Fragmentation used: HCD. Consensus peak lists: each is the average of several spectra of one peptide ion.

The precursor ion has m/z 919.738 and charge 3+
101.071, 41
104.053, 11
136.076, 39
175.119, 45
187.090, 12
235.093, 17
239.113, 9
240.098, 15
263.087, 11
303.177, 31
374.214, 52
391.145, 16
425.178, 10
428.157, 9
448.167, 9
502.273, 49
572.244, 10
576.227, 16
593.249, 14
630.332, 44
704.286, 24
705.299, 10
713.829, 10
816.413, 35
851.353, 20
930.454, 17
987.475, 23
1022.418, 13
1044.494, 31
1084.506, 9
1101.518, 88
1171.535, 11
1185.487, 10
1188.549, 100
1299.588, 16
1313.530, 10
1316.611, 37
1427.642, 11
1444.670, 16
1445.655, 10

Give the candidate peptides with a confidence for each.
MMQGGAQFGGGYQQQSGGGNWQQAQR (0.99)

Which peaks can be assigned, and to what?
175.119,y1 +R
303.177,y2 +Q
374.214,y3 +A
502.273,y4 +Q
630.332,y5 +Q
816.413,y6 +W
930.454,y7 +N
987.475,y8 +G
1044.494,y9 +G
1101.518,y10 +G
1188.549,y11 +S
1316.611,y12 +Q
1444.670,y13 +Q
263.087,b2 +MM
391.145,b3 +Q
448.167,b4 +G
576.227,b6 +GA
704.286,b7 +Q
851.353,b8 +F
1022.418,b11 +GGG
1185.487,b12 +Y
1313.530,b13 +Q
1299.588,y12-NH3
1427.642,y13-NH3
713.829,y13-H2O(2+)
235.093,a2
101.071,Imm-Q
104.053,Imm-M
136.076,Imm-Y
705.299,b7 isotope
1445.655,y13 isotope

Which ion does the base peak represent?
The signal at m/z 1188.549 corresponds to y11, namely the last 11 residues (SGGGNWQQAQR), charge 1+.

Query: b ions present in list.
b2, b3, b4, b6, b7, b8, b11, b12 and b13.